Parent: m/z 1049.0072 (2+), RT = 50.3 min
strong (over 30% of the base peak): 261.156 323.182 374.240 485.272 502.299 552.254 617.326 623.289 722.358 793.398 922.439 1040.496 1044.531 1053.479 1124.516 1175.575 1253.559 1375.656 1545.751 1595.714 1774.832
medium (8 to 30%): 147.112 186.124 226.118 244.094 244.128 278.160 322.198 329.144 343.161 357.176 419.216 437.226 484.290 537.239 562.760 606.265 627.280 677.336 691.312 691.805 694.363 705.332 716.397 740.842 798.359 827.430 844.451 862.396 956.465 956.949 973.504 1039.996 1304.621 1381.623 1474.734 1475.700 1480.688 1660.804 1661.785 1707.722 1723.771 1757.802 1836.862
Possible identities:
  (+57.02)-KHNDAVAEMAEQVDQLNK (confidence 60%)
  K(+57.02)HNDAVAEMAEQVDQLNK (confidence 30%)
Measured neutral mass: 2096.000 Da
Ions assigned, taking the likeliest candidate: 147.11 y1 +K, 261.16 y2 +N, 374.24 y3 +L, 502.30 y4 +Q, 617.33 y5 +D, 716.40 y6 +V, 844.45 y7 +Q, 973.50 y8 +E, 1044.53 y9 +A, 1175.58 y10 +M, 1304.62 y11 +E, 1375.66 y12 +A, 1474.73 y13 +V, 1545.75 y14 +A, 1660.80 y15 +D, 1774.83 y16 +N, 186.12 b1 +(+57.02)-K, 323.18 b2 +H, 437.23 b3 +N, 552.25 b4 +D, 623.29 b5 +A, 722.36 b6 +V, 793.40 b7 +A, 922.44 b8 +E, 1053.48 b9 +M, 1124.52 b10 +A, 562.76 b10(2+), 1253.56 b11 +E, 627.28 b11(2+), 1381.62 b12 +Q, 691.31 b12(2+), 1480.69 b13 +V, 740.84 b13(2+), 1595.71 b14 +D, 798.36 b14(2+), 1723.77 b15 +Q, 862.40 b15(2+), 1836.86 b16 +L, 244.13 y2-NH3, 484.29 y4-H2O, 485.27 y4-NH3, 827.43 y7-NH3, 1757.80 y16-NH3, 419.22 b3-H2O, 606.27 b5-NH3, 705.33 b6-NH3, 694.36 a6, 1040.00 p-H2O(2+), 1040.50 p-NH3(2+), 244.09 int(DQ), 329.14 int(AEQ), 343.16 int(QVD), 357.18 int(EQV)

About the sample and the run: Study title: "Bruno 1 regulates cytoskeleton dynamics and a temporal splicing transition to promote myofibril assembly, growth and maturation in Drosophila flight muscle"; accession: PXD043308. Source species: Drosophila melanogaster. The sample: material: flight muscle. The proteins were cleaved with trypsin. Instrument: Q Exactive HF, HCD.